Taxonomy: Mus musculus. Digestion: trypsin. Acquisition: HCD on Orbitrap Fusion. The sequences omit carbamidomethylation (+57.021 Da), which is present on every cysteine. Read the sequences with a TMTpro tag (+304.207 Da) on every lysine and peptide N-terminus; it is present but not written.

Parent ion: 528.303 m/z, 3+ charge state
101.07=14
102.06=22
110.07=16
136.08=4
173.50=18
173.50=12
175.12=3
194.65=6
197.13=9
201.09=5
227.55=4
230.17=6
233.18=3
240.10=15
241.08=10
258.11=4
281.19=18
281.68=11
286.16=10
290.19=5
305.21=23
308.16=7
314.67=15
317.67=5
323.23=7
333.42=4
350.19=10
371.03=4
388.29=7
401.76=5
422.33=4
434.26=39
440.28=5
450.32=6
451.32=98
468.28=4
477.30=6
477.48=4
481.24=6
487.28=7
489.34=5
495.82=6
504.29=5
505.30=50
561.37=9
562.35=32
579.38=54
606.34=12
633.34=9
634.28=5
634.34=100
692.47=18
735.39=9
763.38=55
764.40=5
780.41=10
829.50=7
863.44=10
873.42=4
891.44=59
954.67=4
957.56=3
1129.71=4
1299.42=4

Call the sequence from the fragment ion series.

The precursor m/z of 528.303 at charge 3+ translates to a neutral mass of 1581.887 Da.

y-ion series, C-terminus onward, starting at 19.018 (water plus a proton):
y1 451.32: +432.30 = K(+304.21)
y2 579.38: +128.06 = Q
y3 692.47: +113.09 = L/I
From: last y ion; to: whole peptide (MH+); difference: 890.42 = an unresolved gap

The b series goes from the N-terminus, and its starting value is a proton (1.007):
b1 434.26: +433.25 = E with the terminal +304.21
b2 505.30: +71.04 = A
b3 634.34: +129.04 = E
b4 763.38: +129.04 = E
b5 891.44: +128.06 = Q
The whole peptide (MH+ - H2O) lies 673.44 above the last b ion, matching an unresolved gap

The matching peptide is EAEEQLQK; 1581.886 Da is its calculated mass. The steps do not tell L from I, so the letters chosen there are not shown by the ladders.

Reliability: almost certain, 99%
Interpreted peaks:
ion	m/z
b3+	634.34
y1+	451.32
b5+	891.44
b4+	763.38
y2+	579.38
b2+	505.30
b1+	434.26
y2-NH3+	562.35
intact tag	305.21
immonium E	102.06
y3+	692.47
internal-EQ-H2O	240.10
immonium Q	101.07
a3+	606.34
y2-NH3++	281.68
a5+	863.44
y2-H2O+	561.37
a4+	735.39
b2-H2O+	487.28
a2+	477.30
y2++	290.19
internal-AE	201.09
b5-H2O+	873.42
internal-EQ	258.11